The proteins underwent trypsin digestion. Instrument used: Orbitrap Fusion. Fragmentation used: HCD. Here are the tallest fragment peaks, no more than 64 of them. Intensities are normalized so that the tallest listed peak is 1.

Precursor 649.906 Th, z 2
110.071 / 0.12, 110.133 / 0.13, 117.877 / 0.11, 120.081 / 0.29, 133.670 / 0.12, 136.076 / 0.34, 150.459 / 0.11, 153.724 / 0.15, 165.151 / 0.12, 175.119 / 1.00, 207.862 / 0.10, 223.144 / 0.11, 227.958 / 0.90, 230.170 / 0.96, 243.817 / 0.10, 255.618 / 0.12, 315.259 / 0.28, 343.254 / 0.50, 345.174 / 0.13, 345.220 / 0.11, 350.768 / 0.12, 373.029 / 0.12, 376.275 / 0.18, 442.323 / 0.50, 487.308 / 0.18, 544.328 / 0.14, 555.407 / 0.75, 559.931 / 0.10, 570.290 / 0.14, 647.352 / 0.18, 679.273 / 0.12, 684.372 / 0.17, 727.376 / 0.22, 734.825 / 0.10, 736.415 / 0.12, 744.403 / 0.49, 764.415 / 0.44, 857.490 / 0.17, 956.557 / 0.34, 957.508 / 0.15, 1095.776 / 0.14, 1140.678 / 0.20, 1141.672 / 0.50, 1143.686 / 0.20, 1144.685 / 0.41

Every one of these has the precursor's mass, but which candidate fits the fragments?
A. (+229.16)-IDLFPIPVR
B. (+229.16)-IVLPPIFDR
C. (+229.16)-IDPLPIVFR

The answer is B.

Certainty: confident
Assignments: 175.119 y1, 647.352 y5, 744.403 y6, 857.490 y7, 956.557 y8, 343.254 b1, 442.323 b2, 555.407 b3, 727.376 y6-17, 315.259 a1, 570.290 int. PPIFD, 120.081 F immonium, 230.170 tag ion